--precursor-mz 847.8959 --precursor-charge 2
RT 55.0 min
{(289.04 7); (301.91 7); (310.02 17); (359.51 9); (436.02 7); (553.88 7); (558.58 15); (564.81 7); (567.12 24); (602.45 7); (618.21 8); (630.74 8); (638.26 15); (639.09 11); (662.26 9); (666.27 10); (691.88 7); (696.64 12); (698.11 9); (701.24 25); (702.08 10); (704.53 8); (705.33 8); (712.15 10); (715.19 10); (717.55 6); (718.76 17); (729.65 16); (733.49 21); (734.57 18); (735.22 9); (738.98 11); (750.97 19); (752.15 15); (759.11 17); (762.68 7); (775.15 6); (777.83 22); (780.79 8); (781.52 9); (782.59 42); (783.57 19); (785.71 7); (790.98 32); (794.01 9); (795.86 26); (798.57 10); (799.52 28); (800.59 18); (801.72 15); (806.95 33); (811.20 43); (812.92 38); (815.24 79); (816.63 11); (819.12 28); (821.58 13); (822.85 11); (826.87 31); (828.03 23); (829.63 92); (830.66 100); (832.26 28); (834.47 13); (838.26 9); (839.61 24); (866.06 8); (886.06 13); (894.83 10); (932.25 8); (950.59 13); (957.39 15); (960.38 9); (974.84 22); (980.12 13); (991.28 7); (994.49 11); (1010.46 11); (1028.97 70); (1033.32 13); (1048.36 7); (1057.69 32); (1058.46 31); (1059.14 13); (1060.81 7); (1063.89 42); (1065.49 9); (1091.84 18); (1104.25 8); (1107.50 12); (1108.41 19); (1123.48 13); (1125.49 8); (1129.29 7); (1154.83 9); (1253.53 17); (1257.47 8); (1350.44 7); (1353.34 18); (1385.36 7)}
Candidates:
1. (cam)-VDATQEQDLAEQYK - 60%
Annotation:
y2 310.02
y4 567.12
y5 638.26
b6 701.24
b6+i 702.08
b7-H2O 811.20
y8 994.49
y9 1123.48
b11 1257.47
b12 1385.36

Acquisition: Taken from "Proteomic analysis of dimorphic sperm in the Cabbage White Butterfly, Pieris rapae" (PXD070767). The material is from Pieris rapae rapae. Conditions of this sample: health: wild-caught adult male. The digestion used trypsin. Instrument: Orbitrap Fusion Lumos (fragmentation by CID). Fragment masses are of low resolution, good to about 0.5 m/z.